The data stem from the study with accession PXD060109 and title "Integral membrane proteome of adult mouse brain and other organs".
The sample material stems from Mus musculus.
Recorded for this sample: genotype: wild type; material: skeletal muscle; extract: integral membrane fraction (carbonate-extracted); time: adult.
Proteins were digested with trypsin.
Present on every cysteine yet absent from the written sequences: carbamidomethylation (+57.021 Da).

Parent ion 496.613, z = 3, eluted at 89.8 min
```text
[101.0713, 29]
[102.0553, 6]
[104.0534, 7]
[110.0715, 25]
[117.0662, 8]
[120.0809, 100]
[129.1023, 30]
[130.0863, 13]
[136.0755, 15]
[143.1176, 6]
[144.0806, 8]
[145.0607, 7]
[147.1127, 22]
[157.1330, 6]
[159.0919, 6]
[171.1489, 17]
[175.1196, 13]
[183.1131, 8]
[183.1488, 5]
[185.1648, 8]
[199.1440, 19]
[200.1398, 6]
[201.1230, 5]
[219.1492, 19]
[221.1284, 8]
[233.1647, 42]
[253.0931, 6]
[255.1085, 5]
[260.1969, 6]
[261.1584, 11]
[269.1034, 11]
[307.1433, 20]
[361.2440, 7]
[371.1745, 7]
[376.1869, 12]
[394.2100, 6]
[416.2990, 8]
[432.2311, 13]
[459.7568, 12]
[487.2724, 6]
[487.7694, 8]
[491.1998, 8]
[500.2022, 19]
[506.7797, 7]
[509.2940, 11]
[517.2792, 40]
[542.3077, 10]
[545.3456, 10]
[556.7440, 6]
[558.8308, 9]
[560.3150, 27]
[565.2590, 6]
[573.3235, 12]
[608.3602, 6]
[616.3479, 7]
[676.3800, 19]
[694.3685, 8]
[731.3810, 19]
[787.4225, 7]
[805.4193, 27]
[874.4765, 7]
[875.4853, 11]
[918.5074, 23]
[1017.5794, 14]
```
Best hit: GSQVVVIEMELRK - almost certain
Formula: C64H114N18O20S | Calculated mass: 1486.8177 Da | Intensity explained: 32% | Bond coverage: 10 of 12 | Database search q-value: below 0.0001 | Source protein: Myelin protein P0 (Mpz, A0A5F8MPM4) | Precursor neutral mass: 1486.817 Da
Fragment matches:
- y1-H2O, 129.1023
- immonium Q, 101.0713
- y6, 805.4193
- y7, 918.5074
- y1, 147.1127
- y5, 676.3800
- y8, 1017.5794
- y1-NH3, 130.0863
- y7++, 459.7568
- y8++, 509.2940
- y4, 545.3456
- y9++, 558.8308
- y3, 416.2990
- a2, 117.0662
- b2, 145.0607
- immonium M, 104.0534
- y6-H2O, 787.4225
- y3-NH3++, 200.1398
- immonium E, 102.0553
- y6-H2O++, 394.2100
- y10++, 608.3602
- b3-H2O, 255.1085